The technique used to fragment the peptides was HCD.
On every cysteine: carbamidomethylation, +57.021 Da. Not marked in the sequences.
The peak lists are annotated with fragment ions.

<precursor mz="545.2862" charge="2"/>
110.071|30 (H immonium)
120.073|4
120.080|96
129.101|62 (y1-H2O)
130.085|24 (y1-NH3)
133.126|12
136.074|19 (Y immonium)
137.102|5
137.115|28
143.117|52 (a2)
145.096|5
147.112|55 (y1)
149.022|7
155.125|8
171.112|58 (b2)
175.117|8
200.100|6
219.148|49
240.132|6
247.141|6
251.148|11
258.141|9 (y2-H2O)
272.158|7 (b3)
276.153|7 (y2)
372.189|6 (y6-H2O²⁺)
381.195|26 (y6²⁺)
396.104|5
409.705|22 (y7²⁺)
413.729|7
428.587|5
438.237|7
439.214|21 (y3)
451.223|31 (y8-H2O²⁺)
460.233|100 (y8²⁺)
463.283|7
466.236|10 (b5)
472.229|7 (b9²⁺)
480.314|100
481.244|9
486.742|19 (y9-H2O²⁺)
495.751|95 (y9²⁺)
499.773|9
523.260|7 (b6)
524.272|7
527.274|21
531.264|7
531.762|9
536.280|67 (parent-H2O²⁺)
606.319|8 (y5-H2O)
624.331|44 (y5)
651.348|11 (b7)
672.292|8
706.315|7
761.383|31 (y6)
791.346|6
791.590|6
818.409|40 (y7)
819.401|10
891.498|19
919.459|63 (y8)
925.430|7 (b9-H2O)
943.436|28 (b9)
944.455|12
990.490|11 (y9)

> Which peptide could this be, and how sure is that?
VATGHGKYEK
Posterior probability: 99%

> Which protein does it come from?
Lymphocyte-specific protein 1 (LSP1, P33241), residues 321 to 330.

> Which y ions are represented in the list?
y1, y2, y3, y5, y6, y7, y8 and y9.

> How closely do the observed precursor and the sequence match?
The expected m/z is 545.2880, making the error -3.3 ppm.